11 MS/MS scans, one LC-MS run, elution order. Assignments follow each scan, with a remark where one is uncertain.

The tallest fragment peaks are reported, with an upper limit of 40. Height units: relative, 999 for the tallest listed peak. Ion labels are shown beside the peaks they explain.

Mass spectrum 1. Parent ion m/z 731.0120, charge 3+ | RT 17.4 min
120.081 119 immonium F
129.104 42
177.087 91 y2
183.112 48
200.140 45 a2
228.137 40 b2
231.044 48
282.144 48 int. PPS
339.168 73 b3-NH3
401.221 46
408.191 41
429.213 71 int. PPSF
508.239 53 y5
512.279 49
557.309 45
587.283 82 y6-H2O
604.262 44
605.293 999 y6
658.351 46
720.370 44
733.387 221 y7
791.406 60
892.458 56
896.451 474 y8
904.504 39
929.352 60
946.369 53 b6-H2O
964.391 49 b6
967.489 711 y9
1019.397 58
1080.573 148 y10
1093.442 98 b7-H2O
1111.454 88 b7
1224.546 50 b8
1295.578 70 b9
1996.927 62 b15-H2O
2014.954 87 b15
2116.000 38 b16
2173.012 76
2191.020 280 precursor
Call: QVQC[+305.0682]ISFIAYKPPSFTG, probability 0.85; none of these, probability 0.15
Mods: glutathionylation on C4; Species: Arabidopsis thaliana

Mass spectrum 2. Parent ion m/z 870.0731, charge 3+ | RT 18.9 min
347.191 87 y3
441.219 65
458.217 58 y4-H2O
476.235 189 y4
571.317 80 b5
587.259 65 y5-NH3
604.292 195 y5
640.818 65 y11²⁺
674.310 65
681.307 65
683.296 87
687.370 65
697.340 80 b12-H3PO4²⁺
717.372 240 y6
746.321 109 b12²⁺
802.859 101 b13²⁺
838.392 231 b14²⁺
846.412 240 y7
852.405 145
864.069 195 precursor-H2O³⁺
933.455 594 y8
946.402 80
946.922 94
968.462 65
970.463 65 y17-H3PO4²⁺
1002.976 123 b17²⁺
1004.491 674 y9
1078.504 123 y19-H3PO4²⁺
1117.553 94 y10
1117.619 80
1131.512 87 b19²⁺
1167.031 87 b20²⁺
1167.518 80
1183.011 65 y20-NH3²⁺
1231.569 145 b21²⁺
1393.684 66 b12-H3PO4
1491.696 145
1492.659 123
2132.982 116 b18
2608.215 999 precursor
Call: ILQSES[+79.9663]FKEEGYLASELQEAEK, probability 0.95
Mods: phosphorylation on S6

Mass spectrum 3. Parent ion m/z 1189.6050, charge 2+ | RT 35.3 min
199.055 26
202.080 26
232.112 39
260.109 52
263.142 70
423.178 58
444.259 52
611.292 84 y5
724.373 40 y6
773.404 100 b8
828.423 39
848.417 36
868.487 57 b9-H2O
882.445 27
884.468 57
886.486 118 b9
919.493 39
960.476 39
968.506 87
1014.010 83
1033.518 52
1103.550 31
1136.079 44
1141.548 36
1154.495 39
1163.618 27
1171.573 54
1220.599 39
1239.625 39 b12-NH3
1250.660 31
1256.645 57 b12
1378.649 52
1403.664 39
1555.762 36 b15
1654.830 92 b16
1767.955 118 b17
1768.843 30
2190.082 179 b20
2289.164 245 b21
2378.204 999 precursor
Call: TAVATDTILNQQGQNVIC[+57.0215]VYVA, probability 0.90
Mods: carbamidomethylation on C18; Species: Arabidopsis thaliana

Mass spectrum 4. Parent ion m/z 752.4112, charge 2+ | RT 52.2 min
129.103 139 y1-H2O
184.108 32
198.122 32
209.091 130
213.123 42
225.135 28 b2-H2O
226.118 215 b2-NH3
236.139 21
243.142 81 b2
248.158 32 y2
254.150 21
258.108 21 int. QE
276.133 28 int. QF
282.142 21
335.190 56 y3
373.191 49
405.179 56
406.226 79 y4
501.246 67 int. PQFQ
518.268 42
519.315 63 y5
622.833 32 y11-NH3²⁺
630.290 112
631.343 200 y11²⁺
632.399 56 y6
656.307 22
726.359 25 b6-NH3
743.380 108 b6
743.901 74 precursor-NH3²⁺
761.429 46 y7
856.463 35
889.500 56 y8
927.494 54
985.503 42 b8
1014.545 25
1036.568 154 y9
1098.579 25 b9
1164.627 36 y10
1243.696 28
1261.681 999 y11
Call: NKPQFQEIIASTK, probability 0.99
Mods: none; Species: Arabidopsis thaliana

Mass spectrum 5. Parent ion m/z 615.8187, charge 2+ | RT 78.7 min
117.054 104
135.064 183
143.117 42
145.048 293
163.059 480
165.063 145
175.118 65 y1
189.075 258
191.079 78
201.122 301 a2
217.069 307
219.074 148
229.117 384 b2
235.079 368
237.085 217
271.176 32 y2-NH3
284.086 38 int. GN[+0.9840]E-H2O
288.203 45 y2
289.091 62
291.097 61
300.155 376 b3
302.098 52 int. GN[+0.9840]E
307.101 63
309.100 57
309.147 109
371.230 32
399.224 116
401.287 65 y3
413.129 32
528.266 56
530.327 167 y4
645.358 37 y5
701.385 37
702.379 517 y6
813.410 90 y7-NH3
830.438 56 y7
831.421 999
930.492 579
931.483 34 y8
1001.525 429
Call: DLATQGN[+0.9840]EIIR, probability 0.99
Mods: deamidation on N7; Species: Arabidopsis thaliana

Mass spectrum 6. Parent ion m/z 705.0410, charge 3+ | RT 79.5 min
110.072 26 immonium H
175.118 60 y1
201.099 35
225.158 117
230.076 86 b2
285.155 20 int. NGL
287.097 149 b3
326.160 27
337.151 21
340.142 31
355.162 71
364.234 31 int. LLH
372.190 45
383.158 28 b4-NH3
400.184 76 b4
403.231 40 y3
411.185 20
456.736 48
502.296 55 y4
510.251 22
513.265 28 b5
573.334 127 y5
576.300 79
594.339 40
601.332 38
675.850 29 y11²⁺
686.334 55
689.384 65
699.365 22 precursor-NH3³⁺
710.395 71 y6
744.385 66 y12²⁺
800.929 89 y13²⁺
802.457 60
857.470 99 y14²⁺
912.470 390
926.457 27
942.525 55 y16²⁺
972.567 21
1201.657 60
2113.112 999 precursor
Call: DNGLLLHIH[+15.9949]RAM[+15.9949]HAVIDR, probability 0.60; DNGLLLH[+15.9949]IHRAM[+15.9949]HAVIDR, probability 0.05; none of these, probability 0.35

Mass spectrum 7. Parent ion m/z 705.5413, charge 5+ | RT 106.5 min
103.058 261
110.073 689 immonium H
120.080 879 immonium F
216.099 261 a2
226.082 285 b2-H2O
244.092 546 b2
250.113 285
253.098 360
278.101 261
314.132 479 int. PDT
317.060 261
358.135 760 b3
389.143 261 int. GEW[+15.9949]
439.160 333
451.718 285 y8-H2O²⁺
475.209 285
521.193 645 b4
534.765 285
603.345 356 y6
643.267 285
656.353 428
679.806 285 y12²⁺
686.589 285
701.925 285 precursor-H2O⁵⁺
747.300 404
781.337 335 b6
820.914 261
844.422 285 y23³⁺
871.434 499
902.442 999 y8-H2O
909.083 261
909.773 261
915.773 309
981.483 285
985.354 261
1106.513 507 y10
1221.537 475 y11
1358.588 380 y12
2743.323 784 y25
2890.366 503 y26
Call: NENYLFPDTIGHHIQSVTVHDGEW[+15.9949]DTQGGIK, probability 0.35; none of these, probability 0.65

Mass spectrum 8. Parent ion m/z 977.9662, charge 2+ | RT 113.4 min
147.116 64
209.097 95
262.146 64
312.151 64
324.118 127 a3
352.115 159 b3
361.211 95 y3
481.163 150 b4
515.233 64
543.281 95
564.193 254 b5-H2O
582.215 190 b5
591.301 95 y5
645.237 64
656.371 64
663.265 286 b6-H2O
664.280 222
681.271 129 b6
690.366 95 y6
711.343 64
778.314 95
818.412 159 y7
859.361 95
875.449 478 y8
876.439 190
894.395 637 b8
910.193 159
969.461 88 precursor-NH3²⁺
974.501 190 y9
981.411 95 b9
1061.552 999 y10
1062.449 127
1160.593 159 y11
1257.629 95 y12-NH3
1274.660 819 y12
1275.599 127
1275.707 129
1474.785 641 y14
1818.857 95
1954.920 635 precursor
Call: C[+47.9847]SLETVNVSVGQVTEVDK, probability 0.85; none of these, probability 0.15
Mods: trioxidation on C1

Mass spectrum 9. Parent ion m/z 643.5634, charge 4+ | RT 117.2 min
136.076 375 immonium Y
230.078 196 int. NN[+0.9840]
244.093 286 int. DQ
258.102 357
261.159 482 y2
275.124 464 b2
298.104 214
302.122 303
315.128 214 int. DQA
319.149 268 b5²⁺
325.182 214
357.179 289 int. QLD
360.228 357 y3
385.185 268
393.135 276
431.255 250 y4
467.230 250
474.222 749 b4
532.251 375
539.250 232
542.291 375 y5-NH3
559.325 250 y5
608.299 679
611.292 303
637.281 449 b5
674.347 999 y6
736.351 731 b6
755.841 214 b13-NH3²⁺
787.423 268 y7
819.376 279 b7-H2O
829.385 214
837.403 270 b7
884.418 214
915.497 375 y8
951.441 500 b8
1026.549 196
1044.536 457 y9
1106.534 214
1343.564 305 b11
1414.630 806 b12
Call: HHQAYVTNYNN[+0.9840]ALEQLDQAVNK, probability 0.35; HHQAYVTNYNNALEQLDQAVNK as its M+1 isotope, probability 0.30; HHQAYVTNYN[+0.9840]NALEQLDQAVNK, probability 0.25

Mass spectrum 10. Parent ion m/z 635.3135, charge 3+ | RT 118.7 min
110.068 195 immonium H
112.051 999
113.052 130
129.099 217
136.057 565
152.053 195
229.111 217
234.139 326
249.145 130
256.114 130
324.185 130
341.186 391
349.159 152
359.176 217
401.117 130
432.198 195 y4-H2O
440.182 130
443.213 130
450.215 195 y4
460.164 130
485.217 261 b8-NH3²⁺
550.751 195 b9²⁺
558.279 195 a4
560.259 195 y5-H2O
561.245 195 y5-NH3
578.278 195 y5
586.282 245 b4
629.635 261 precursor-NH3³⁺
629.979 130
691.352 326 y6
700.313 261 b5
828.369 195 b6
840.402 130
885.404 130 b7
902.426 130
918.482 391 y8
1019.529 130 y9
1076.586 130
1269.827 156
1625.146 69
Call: HRYENQGTNLLQTDSK, probability 0.99
Mods: none

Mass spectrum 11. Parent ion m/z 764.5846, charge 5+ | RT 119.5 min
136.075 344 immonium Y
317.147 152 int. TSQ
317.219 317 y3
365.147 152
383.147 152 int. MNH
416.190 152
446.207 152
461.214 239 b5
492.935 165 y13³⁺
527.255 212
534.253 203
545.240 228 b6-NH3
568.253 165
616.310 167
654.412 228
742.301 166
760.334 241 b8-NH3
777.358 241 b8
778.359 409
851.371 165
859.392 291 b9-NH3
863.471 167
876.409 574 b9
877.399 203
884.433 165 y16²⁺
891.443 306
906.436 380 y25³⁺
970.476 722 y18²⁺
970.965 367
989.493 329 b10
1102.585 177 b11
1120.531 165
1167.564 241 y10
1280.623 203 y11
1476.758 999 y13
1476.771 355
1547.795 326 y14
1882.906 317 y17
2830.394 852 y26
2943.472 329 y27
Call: GAANFTSQVIIMNHPGQIGN[+0.9840]GYAPVLDC[+57.0215]HTSHIAVK, probability 0.80; GAANFTSQVIIMNHPGQIGNGYAPVLDC[+57.0215]HTSHIAVK as its M+1 isotope, probability 0.05; none of these, probability 0.15

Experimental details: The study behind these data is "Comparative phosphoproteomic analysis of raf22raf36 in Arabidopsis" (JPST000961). The sample material stems from Arabidopsis thaliana. Digestion protease: trypsin. The instrument in this experiment was TripleTOF 5600.